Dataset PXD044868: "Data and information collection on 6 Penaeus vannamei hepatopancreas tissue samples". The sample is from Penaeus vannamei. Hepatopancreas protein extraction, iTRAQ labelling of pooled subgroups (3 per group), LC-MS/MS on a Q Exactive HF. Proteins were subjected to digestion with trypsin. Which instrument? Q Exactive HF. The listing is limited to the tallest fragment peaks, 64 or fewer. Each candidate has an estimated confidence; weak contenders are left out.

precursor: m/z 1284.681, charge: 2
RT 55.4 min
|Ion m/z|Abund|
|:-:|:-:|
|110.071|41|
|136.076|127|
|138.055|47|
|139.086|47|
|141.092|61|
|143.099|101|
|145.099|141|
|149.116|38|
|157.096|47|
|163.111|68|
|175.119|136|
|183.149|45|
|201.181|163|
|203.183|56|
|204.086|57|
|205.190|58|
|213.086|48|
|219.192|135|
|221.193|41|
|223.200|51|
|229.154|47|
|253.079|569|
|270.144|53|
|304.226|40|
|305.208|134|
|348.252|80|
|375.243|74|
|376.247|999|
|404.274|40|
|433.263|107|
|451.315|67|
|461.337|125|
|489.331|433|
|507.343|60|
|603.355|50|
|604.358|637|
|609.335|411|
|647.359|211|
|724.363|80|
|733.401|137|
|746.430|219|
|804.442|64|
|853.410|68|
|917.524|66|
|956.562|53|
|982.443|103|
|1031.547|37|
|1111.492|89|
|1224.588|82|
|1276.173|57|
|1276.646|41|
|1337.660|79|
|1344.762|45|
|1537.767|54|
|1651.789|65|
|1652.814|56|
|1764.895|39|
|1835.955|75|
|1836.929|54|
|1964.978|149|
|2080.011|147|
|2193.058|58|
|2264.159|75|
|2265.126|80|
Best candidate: (+304.21)-AIN(+0.98)EALNSLLIEEEDYTGLR, 0.90
Modifications: an iTRAQ 8-plex tag on the N-terminus and deamidation on N3
Molecular formula: C105[13C]7H182N27[15N]O40
Calculated mass: 2567.3273 Da
Backbone bonds with an ion: 15 of 19
Measured neutral mass: 2567.347 Da
Order not shown by the fragments: S8-L9, Y16-L19
Identified fragments:
m/z 136.08: Imm-Y
m/z 175.12: y1
m/z 348.25: a1
m/z 376.25: b1
m/z 461.34: a2
m/z 489.33: b2
m/z 604.36: b3
m/z 609.34: y5
m/z 724.36: y6
m/z 733.40: b4
m/z 804.44: b5
m/z 853.41: y7
m/z 917.52: b6
m/z 982.44: y8
m/z 1111.49: y9
m/z 1224.59: y10
m/z 1276.17: precursor-NH3^2
m/z 1337.66: y11
m/z 1344.76: b10
m/z 1537.77: y13
m/z 1651.79: y14
m/z 1764.90: y15
m/z 1835.96: y16
m/z 1964.98: y17
m/z 2080.01: y18
m/z 2193.06: y19